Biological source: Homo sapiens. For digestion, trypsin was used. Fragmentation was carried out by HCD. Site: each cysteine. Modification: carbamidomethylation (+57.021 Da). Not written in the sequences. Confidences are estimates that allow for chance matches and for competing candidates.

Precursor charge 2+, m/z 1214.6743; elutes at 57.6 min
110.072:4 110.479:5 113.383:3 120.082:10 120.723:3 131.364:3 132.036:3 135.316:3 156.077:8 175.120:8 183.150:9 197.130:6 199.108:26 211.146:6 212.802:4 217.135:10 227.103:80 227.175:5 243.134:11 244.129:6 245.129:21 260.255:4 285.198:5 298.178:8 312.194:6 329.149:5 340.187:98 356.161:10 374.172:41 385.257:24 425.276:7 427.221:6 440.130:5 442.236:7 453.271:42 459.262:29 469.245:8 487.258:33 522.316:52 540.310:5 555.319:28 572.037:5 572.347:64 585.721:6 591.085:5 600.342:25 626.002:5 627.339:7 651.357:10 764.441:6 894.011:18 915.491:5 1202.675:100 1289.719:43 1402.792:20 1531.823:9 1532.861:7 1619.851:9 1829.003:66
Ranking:
- FPELLPLSELSPPMLIEHPLR - 99%
Molecular formula: C114H182N26O30S
Theoretical neutral mass: 2427.3236 Da
Bond coverage: 13 of 20
Source protein: E3 ubiquitin-protein ligase UBR2 (UBR2, Q8IWV8)
Protein's organism: Homo sapiens
Observed mass: 2427.334 Da
Order not fixed by the main ion series: F1-P2, P6-S8, P12-L15, P19-L20
Fragment assignments:
110.072 4 immonium H
110.479 5 n/a
113.383 3 n/a
120.082 10 immonium F
120.723 3 n/a
131.364 3 n/a
132.036 3 n/a
135.316 3 n/a
156.077 8 n/a
175.120 8 y1+
183.150 9 int(LP-CO)
197.130 6 n/a
199.108 26 int(PE-CO)
211.146 6 int(LP)
212.802 4 n/a
217.135 10 a2+
227.103 80 int(PE)
227.175 5 int(LL)
243.134 11 int(EL)
244.129 6 n/a
245.129 21 b2+
260.255 4 n/a
285.198 5 n/a
298.178 8 int(PLS)
312.194 6 n/a
329.149 5 n/a
340.187 98 int(PEL)
356.161 10 b3-H2O+
374.172 41 b3+
385.257 24 y3+
425.276 7 n/a
427.221 6 int(PLSE)
440.130 5 n/a
442.236 7 n/a
453.271 42 int(PELL)
459.262 29 a4+
469.245 8 b4-H2O+
487.258 33 b4+
522.316 52 y4+
540.310 5 n/a
555.319 28 n/a
572.037 5 n/a
572.347 64 a5+
585.721 6 n/a
591.085 5 n/a
600.342 25 b5+
626.002 5 n/a
627.339 7 int(PLSELS)
651.357 10 y5+
764.441 6 y6+
894.011 18 n/a
915.491 5 n/a
1202.675 100 y10+
1289.719 43 y11+
1402.792 20 y12+
1531.823 9 y13+
1532.861 7 n/a
1619.851 9 n/a
1829.003 66 y16+